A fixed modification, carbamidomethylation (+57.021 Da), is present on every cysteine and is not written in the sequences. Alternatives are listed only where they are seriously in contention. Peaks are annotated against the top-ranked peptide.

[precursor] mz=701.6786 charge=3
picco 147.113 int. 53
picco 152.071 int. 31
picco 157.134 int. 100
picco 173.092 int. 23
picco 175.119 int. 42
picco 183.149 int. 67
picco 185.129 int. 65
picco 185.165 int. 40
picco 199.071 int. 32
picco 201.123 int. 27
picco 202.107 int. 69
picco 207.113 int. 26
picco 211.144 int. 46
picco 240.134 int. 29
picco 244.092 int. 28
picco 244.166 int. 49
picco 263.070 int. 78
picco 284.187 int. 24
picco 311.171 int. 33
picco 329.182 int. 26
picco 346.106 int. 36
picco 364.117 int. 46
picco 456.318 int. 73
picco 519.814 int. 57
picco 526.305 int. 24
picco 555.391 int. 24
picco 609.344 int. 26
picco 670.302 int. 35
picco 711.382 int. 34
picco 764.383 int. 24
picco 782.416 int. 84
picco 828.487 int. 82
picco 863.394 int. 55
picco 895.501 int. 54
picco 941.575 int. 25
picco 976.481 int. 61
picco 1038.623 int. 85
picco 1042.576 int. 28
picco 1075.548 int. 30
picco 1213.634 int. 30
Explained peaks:
147.113: y1 +K
526.305: y4 +HEL
711.382: y6 +NA
782.416: y7 +A
895.501: y8 +L
1042.576: y9 +F
1213.634: y11 +GN
764.383: y15 2+
263.070: b2 +M[Oxidation]D
364.117: b3 +T
199.071: b2-CH4SO
346.106: b3-H2O
244.092: int. N[Deamidated]GA
Match: M[Oxidation]DTLVN[Deamidated]GAAGNFLANAHELK
ID confidence: probable, 90%
Modifications: oxidation on M1 and deamidation on N6; Theoretical neutral mass: 2102.0103 Da; Error: +1.8 ppm; Share of listed intensity explained: 31%; Backbone bonds with an ion: 10 of 19; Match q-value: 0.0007; Source protein: 2,4-dienoyl-CoA reductase [(3E)-enoyl-CoA-producing] (DECR, D8LGG4); Residues: 95-114; Protein's organism: Ectocarpus siliculosus

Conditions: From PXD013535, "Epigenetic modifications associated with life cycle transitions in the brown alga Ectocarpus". The material is from Ectocarpus siliculosus. Sample details: strain: Ec32; material: histones from isolated nuclei; extract: acid-extracted histones, SDS-PAGE gel band, protease digest. Enzyme: trypsin. Instrument = Q Exactive HF-X; fragmentation = HCD.